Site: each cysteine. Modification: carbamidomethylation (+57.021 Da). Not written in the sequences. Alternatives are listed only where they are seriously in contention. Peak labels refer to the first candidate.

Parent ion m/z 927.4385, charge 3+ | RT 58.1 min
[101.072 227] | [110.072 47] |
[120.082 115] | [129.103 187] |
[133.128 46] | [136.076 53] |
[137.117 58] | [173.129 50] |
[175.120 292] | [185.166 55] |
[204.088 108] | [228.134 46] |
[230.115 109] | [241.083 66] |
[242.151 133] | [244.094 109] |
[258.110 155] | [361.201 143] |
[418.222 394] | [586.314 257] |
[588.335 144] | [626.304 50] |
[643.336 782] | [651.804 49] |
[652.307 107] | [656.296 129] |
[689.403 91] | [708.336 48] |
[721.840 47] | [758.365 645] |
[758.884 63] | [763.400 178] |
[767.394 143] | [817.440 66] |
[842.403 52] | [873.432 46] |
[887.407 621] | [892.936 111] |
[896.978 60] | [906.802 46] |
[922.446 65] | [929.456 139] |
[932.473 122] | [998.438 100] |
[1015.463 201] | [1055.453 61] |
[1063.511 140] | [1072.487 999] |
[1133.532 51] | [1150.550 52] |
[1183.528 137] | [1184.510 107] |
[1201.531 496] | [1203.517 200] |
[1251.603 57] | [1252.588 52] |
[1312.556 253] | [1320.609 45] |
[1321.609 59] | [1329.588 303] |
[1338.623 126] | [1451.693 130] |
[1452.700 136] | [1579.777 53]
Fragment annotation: imm(Q) = 101.07 | y1 = 175.12 | int(TQ) = 230.12 | int(LQ) = 242.15 | int(QD) = 244.09 | int(QE) = 258.11 | y2 = 361.20 | y3 = 418.22 | y5 = 586.31 | b6 = 588.34 | b12++ = 626.30 | y6 = 643.34 | y12-H2O++ = 656.30 | y13++ = 721.84 | y7 = 758.37 | b8 = 817.44 | y8 = 887.41 | b9 = 932.47 | y9-NH3 = 998.44 | y9 = 1015.46 | y10-NH3 = 1055.45 | b10 = 1063.51 | y10 = 1072.49 | b11-NH3 = 1133.53 | b11 = 1150.55 | y11-H2O = 1183.53 | y11-NH3 = 1184.51 | y11 = 1201.53 | b12 = 1251.60 | y12-NH3 = 1312.56 | b13-H2O = 1320.61 | b13-NH3 = 1321.61 | y12 = 1329.59 | b13 = 1338.62 | b14 = 1451.69 | b14 13C = 1452.70 | b15 = 1579.78
Peptide matches:
1. GKSTTLTQDMSTSLQEGQEDGPAGWR (98%)
Formula: C114H182N34O45S
Calculated monoisotopic mass: 2779.2719 Da
Matched intensity: 78%
Cleavages seen: 18 of 25
From protein: MICAL-like protein 2 (MICALL2, Q8IY33)
Protein positions: 563-588
Order taken from the database: G1-L6, T7-Q8, P22-A23

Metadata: Taxon: Homo sapiens. Recorded for this sample: extract: whole proteome; method: triplex SILAC (light/medium/heavy), basic reversed-phase fractionation, Q Exactive; silac mix: light DMSO, medium lenalidomide 1 uM, heavy lenalidomide 10 uM; fraction: 21. The peptides result from digestion with trypsin. Fragmentation technique: HCD.